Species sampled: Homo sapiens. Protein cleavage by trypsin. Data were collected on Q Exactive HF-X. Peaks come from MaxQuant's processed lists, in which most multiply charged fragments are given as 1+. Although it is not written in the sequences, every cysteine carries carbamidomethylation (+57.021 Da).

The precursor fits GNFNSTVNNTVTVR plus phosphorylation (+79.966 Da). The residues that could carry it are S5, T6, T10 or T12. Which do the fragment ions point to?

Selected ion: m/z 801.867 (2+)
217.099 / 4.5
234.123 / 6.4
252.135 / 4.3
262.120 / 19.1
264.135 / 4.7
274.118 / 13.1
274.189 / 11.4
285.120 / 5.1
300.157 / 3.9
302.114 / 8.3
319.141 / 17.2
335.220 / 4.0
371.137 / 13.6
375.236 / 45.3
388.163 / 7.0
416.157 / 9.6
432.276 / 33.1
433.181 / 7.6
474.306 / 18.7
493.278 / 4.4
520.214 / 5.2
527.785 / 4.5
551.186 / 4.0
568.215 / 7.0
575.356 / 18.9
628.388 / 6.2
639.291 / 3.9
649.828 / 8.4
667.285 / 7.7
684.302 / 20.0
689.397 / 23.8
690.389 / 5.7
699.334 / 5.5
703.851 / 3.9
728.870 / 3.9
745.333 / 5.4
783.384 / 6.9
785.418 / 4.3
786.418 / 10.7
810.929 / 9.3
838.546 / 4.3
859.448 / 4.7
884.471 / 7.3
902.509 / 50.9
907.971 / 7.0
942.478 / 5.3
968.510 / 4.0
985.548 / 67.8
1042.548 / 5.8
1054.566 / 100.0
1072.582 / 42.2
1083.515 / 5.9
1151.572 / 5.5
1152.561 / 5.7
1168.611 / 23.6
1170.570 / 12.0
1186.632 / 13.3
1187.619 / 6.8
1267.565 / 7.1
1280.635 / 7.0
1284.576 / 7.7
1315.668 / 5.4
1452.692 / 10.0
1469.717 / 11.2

Site assignment: T6 (GNFNST[Phospho]VNNTVTVR). Putting the modification on T6 matches b5 at 520.214 and y9 at 1083.515; putting it on S5 does not. The signal assigned to y5 at 575.356, y6 at 689.397 and y8 at 902.509 is compatible with T6 and not with T10. T6 fits y3 at 375.236, y6 at 689.397 and y8 at 902.509; the alternative, T12, fails to.

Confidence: 0.99
Fragment assignments:
- 234.12: internal NF-CO
- 262.12: internal NF
- 274.19: y2
- 302.11: b3-NH3
- 319.14: b3
- 375.24: y3
- 416.16: b4-NH3
- 433.18: b4
- 474.31: y4
- 493.28: y9-H3PO4++
- 520.21: b5
- 575.36: y5
- 689.40: y6
- 785.42: y7-H2O
- 786.42: y7-NH3
- 902.51: y8
- 985.55: y9-H3PO4
- 1072.58: y10-H3PO4
- 1083.52: y9
- 1152.56: y10-H2O
- 1170.57: y10
- 1186.63: y11-H3PO4
- 1267.57: y11-NH3
- 1284.58: y11